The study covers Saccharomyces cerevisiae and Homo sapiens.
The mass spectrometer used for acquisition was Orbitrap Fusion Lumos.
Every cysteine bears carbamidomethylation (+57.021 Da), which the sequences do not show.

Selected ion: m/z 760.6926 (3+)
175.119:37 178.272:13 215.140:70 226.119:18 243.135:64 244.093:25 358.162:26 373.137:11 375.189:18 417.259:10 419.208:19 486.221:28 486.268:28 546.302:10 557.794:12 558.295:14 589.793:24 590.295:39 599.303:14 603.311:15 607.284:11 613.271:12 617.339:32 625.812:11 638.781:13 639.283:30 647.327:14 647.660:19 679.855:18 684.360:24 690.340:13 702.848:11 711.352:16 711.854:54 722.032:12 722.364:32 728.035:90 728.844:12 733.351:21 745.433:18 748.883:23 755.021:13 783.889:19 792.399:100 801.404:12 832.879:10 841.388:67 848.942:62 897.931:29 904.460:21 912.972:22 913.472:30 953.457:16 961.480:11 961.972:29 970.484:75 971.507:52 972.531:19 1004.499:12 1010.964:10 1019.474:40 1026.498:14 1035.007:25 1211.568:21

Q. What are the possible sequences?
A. LEDQLSEGRNS[Phospho]PEKAENKR (99%)

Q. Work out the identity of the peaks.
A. y1 +R (175.119), y3 +NK (417.259), y4 +E (546.302), y5 +A (617.339), y6 +K (745.433), y8++ +PE (486.268), y12++ (733.351), y14++ +SE (841.388), y15++ +L (897.931), y17++ +DQ (1019.474), b2 +LE (243.135), b3 +D (358.162), b4 +Q (486.221), b5 +L (599.303), y12-H3PO4++ (684.360), y13-H3PO4++ (748.883), y14-H3PO4++ (792.399), y14-NH3++ (832.879), y15-H3PO4++ (848.942), y16-H3PO4++ (912.972), y17-H3PO4++ (970.484), y17-NH3++ (1010.964), y18-H3PO4++ (1035.007), b11-H3PO4 (1211.568), b18-H3PO4++ (1004.499), a2 (215.140), p-H3PO4+++ (728.035), p-NH3+++ (755.021), DQ internal (244.093), EDQ internal (373.137), y16-H3PO4++ iso1 (913.472)

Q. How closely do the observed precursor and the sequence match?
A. Taking 760.6920 as the calculated m/z, the error equals +0.7 ppm.

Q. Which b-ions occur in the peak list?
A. b2, b3, b4 and b5.